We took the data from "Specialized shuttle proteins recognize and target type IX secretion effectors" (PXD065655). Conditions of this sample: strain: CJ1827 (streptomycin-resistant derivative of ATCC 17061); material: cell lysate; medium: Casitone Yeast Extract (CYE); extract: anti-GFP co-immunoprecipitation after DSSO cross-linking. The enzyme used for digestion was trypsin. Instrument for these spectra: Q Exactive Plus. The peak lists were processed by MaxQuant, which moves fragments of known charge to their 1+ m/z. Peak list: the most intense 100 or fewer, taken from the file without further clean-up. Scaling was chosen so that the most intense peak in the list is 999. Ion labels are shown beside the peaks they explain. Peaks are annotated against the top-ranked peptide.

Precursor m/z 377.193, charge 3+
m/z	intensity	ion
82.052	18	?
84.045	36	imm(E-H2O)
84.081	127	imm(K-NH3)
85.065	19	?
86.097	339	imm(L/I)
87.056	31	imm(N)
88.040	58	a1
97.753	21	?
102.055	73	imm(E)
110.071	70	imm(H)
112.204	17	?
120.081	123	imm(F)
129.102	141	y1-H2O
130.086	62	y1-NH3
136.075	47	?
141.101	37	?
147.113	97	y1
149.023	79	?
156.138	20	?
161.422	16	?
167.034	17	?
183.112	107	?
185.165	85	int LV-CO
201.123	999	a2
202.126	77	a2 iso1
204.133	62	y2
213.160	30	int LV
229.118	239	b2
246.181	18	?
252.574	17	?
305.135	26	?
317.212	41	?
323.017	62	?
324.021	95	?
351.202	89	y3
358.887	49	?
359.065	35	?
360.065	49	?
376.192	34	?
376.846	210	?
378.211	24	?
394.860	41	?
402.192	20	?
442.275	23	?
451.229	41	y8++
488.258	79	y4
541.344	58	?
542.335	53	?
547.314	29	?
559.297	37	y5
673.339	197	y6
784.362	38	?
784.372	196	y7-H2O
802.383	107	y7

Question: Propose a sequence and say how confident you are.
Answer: DLVENAHFGK
How sure: 99%

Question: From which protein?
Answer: Acetylxylan esterase (Fjoh_4084, A5FCH2), residues 378 to 387.

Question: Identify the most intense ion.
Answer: Peak at m/z 201.123, assigned a2: the first 2 residues (DL), charge 1+, minus CO.

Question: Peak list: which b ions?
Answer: b2.